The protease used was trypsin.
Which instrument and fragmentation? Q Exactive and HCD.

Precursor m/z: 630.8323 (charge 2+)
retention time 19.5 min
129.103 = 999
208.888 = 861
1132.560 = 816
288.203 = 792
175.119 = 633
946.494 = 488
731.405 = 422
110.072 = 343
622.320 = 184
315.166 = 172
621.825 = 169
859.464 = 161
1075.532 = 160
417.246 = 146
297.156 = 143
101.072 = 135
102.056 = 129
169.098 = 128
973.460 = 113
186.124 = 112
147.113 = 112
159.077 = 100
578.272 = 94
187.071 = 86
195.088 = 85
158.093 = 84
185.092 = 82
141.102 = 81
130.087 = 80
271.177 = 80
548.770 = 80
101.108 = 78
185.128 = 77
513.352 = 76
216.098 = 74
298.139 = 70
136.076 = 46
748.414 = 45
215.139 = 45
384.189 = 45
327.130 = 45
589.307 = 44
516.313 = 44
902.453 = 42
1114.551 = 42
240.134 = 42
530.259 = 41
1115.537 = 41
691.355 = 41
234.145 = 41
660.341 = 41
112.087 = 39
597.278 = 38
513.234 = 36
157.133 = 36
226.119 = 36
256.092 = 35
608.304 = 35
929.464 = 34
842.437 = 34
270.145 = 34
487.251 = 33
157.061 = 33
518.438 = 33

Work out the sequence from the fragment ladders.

The precursor ion at m/z 630.8323 carries charge 2+, so its neutral mass is 1259.650 Da.

From the C-terminus, the y series, with water plus one proton (19.018) as its origin:
y1 175.119: +156.101 = R
y2 288.203: +113.084 = L/I
y3 417.246: +129.043 = E
y4 516.313: +99.067 = V
y6 731.405: +215.092 = a gap that could be N + T, or Q + S
y7 859.464: +128.059 = Q
y8 946.494: +87.030 = S
y9 1075.532: +129.038 = E
y10 1132.560: +57.028 = G
MH+ - last y ion: 128.10 = K

b series, N-terminal end first, starting from the mass of a proton (1.007):
b2 186.124: +185.117 = a gap that could be G + K
b3 315.166: +129.042 = E
b5 530.259: +215.093 = a gap that could be N + T, or Q + S
b(n) 973.460: +443.201 = an unread stretch
Between the last b ion and the whole peptide (MH+ - H2O): 269.19 = a gap that could be L/I + R

That gives KGESQ[gap 215.092]VELR; these steps do not settle the rest. L is written for L/I.

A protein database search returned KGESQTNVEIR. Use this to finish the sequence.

The gap of 215.092 is TN, calculated 215.091.
Calculated mass 1259.647 Da; observed 1259.650 Da.

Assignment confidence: 0.99
Fragment assignments: y1+ = 175.119 | y2+ = 288.203 | y3+ = 417.246 | y4+ = 516.313 | y6+ = 731.405 | y7+ = 859.464 | y8+ = 946.494 | y9+ = 1075.532 | y10+ = 1132.560 | b2+ = 186.124 | b3+ = 315.166 | b5+ = 530.259 | b9+ = 973.460 | y1-NH3+ = 158.093 | y2-NH3+ = 271.177 | y7-NH3+ = 842.437 | y8-NH3+ = 929.464 | y10-H2O+ = 1114.551 | y10-NH3+ = 1115.537 | b2-NH3+ = 169.098 | b3-H2O+ = 297.156 | b3-NH3+ = 298.139 | b4-H2O+ = 384.189 | b5-NH3+ = 513.234 | a1+ = 101.108 | prec-H2O++ = 621.825 | prec-NH3++ = 622.320 | internal-GE-CO = 159.077 | internal-GE = 187.071 | internal-SQ = 216.098 | imm(Q) = 101.072 | imm(E) = 102.056 | imm(R-NH3) = 112.087